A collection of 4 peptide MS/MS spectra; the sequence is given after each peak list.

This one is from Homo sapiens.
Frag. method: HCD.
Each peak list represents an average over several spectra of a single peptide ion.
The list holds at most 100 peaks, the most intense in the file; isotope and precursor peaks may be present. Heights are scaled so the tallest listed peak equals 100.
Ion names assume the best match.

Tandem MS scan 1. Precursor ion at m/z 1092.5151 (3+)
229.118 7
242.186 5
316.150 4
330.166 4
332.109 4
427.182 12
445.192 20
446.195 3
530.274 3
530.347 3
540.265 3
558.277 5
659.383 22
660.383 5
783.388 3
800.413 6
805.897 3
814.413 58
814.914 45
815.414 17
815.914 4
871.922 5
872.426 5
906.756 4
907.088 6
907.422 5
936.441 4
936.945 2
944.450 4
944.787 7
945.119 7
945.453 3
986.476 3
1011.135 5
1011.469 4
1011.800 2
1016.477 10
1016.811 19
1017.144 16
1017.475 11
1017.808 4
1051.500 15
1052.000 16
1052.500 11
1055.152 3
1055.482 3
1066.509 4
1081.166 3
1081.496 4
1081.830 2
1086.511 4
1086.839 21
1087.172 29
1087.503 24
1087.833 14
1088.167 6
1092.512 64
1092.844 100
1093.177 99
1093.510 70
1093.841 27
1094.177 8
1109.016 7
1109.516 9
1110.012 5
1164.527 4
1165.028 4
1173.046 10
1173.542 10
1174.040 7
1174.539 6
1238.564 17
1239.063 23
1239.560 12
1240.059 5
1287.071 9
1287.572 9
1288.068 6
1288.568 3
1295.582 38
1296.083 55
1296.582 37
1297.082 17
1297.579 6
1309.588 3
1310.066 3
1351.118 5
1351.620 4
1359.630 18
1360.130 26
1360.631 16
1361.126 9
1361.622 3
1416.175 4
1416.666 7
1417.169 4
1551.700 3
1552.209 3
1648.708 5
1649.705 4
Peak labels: 530.347: y4 | 659.383: y5 | 1066.509: y8 | 814.413: y12^2 | 871.922: y13^2 | 936.441: y14^2 | 1051.500: y16^2 | 1109.016: y17^2 | 1173.046: y18^2 | 1238.564: y19^2 | 1295.582: y20^2 | 1359.630: y21^2 | 1416.175: y22^2 | 1016.477: y24^3 | 229.118: b2 | 316.150: b3 | 445.192: b4 | 558.277: b5 | 800.413: b7 | 1648.708: b14 | 805.897: y12-NH3^2 | 1164.527: y18-NH3^2 | 1287.071: y20-NH3^2 | 1351.118: y21-NH3^2 | 427.182: b4-H2O | 540.265: b5-H2O | 783.388: b7-NH3 | 530.274: a5 | 1086.511: precursor-H2O^3 | 1086.839: precursor-NH3^3 | 1092.512: precursor^3 | 242.186: internal-LK | 330.166: internal-SEL | 332.109: internal-DSE | 446.195: b4 iso1 | 660.383: y5 iso1 | 814.914: y12^2 iso1 | 815.414: y12^2 iso2 | 815.914: y12^2 iso3 | 872.426: y13^2 iso1 | 936.945: y14^2 iso1 | 1016.811: y24^3 iso1 | 1017.144: y24^3 iso2 | 1017.475: y24^3 iso3 | 1052.000: y16^2 iso1 | 1052.500: y16^2 iso2 | 1087.172: precursor-NH3^3 iso1 | 1087.503: precursor-NH3^3 iso2 | 1087.833: precursor-NH3^3 iso3 | 1092.844: precursor^3 iso1 | 1093.177: precursor^3 iso2 | 1093.510: precursor^3 iso3 | 1109.516: y17^2 iso1 | 1110.012: y17^2 iso2 | 1165.028: y18-NH3^2 iso1 | 1173.542: y18^2 iso1 | 1174.040: y18^2 iso2 | 1174.539: y18^2 iso3 | 1239.063: y19^2 iso1 | 1239.560: y19^2 iso2 | 1240.059: y19^2 iso3 | 1287.572: y20-NH3^2 iso1 | 1288.068: y20-NH3^2 iso2 | 1288.568: y20-NH3^2 iso3 | 1296.083: y20^2 iso1 | 1296.582: y20^2 iso2 | 1297.082: y20^2 iso3 | 1351.620: y21-NH3^2 iso1 | 1360.130: y21^2 iso1 | 1360.631: y21^2 iso2 | 1361.126: y21^2 iso3 | 1416.666: y22^2 iso1 | 1417.169: y22^2 iso2 | 1649.705: b14 iso1
Peptide call: LDSELKNMQDMVEDYRNKYEDEINKR
Assignment confidence: almost certain, 99%
Lower-ranked matches: none
Matched intensity: 90% | Cleavages seen: 15 of 25

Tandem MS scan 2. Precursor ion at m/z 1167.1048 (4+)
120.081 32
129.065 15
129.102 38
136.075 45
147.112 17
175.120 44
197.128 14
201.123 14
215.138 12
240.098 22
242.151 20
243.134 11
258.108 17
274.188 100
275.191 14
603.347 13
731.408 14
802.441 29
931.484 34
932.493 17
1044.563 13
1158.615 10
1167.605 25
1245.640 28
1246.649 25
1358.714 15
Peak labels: 175.120: y1 | 274.188: y2 | 603.347: y5 | 731.408: y6 | 802.441: y7 | 931.484: y8 | 1044.563: y9 | 1158.615: y10 | 1245.640: y11 | 1358.714: y12 | 201.123: b2 | 197.128: internal-IT-H2O | 215.138: internal-IT | 240.098: internal-QE-H2O | 242.151: internal-QL | 243.134: internal-LE | 258.108: internal-QE | 136.075: Y immonium | 275.191: y2 iso1 | 932.493: y8 iso1 | 1246.649: y11 iso1
Peptide call: LSKKAALEKSLEDTKNRYC[+57.0215]GQLQM[+15.9949]IQEQISNLEAQITDVR
Assignment confidence: highly likely, 90%
Lower-ranked matches: none
Matched intensity: 80% | Cleavages seen: 11 of 39

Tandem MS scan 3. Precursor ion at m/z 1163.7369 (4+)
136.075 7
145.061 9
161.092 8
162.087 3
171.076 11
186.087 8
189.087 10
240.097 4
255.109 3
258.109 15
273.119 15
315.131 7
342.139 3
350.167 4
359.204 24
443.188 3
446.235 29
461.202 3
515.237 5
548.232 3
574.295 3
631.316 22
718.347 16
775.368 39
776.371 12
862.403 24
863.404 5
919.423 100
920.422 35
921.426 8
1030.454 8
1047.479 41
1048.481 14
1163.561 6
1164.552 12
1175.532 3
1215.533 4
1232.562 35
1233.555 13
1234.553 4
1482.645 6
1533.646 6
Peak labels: 359.204: y3 | 446.235: y4 | 574.295: y5 | 631.316: y6 | 718.347: y7 | 775.368: y8 | 862.403: y9 | 919.423: y10 | 1047.479: y11 | 1175.532: y12 | 1232.562: y13 | 1482.645: y15 | 189.087: b2 | 461.202: b5 | 548.232: b6 | 1030.454: y11-NH3 | 515.237: y11-H2O^2 | 1215.533: y13-NH3 | 171.076: b2-H2O | 258.109: b3-H2O | 315.131: b4-H2O | 443.188: b5-H2O | 161.092: a2 | 145.061: internal-SG | 186.087: internal-GQ | 255.109: internal-SGQ-H2O | 273.119: internal-SGQ | 136.075: Y immonium | 776.371: y8 iso1 | 863.404: y9 iso1 | 920.422: y10 iso1 | 921.426: y10 iso2 | 1048.481: y11 iso1 | 1233.555: y13 iso1 | 1234.553: y13 iso2
Peptide call: STSGQSSTFDQEGSSTGQSSSHGQHGSGSSQSSSYGQQGSGSGQSPSR
Assignment confidence: highly likely, 90%
Lower-ranked matches: none
Matched intensity: 94% | Cleavages seen: 15 of 47

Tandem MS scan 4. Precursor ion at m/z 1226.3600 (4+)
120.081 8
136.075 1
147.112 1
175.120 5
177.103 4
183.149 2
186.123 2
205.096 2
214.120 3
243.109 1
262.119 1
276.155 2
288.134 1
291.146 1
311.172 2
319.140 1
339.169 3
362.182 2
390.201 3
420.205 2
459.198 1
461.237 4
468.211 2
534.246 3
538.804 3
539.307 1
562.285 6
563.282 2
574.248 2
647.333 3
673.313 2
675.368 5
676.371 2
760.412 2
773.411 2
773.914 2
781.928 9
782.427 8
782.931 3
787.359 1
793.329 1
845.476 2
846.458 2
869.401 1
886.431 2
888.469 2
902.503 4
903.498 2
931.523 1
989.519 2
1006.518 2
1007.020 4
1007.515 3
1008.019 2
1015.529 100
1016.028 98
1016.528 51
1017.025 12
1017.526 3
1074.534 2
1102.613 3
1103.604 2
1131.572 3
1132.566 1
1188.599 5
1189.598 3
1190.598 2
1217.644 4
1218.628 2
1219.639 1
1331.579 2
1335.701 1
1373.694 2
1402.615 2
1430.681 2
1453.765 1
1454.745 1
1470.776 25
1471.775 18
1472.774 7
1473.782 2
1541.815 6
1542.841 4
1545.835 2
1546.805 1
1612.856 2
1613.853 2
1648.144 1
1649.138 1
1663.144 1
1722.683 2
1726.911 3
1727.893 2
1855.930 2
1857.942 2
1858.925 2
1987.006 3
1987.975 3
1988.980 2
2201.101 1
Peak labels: 175.120: y1 | 420.205: y3 | 534.246: y4 | 647.333: y5 | 760.412: y6 | 888.469: y7 | 989.519: y8 | 1102.613: y9 | 1217.644: y10 | 1470.776: y13 | 1541.815: y14 | 1612.856: y15 | 1726.911: y16 | 1015.529: y28^3 | 1453.765: y13-NH3 | 1855.930: y17-H2O | 186.123: internal-NV-CO | 214.120: internal-NV | 136.075: Y immonium | 1103.604: y9 iso1 | 1218.628: y10 iso1 | 1219.639: y10 iso2 | 1454.745: y13-NH3 iso1 | 1471.775: y13 iso1 | 1472.774: y13 iso2 | 1473.782: y13 iso3 | 1542.841: y14 iso1 | 1613.853: y15 iso1 | 1727.893: y16 iso1
Peptide call: LAYLKKNHEEEM[+15.9949]KDLRNVSTGDVNVEM[+15.9949]NAAPGVDLTQLLNNMR
Assignment confidence: highly likely, 85%
Lower-ranked matches: something else, less likely, 15%
Matched intensity: 39% | Cleavages seen: 14 of 42